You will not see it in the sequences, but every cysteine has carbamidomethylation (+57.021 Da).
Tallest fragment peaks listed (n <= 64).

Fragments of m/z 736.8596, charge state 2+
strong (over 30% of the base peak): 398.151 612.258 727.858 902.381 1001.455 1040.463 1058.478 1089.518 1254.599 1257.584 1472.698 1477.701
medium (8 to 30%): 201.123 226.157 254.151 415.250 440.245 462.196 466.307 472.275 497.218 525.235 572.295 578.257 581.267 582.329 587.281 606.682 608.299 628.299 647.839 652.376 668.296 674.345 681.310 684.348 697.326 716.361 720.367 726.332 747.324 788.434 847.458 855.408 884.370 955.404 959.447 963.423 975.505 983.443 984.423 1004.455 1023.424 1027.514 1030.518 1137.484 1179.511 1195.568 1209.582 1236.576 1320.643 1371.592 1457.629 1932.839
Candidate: VNAGSEAGTDVGPVIS (probable, 90%)
PTMs: none
Elemental formula: C61H101N17O25
Share of listed intensity explained: 40%
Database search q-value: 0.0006
Measured neutral mass: 1471.705 Da
Specificity: one end was not made by the enzyme
Annotation: 201.123 is y2-H2O; 254.151 is internal-VGP; 415.250 is y4; 472.275 is y5; 612.258 is b7-NH3; 668.296 is b8-H2O; 727.858 is precursor-H2O++; 884.370 is b10-H2O; 902.381 is b10; 983.443 is b11-H2O; 984.423 is b11-NH3; 1001.455 is b11; 1040.463 is b12-H2O; 1058.478 is b12; 1236.576 is b14-H2O; 1254.599 is b14

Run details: The sample was digested using trypsin. Run on timsTOF Pro.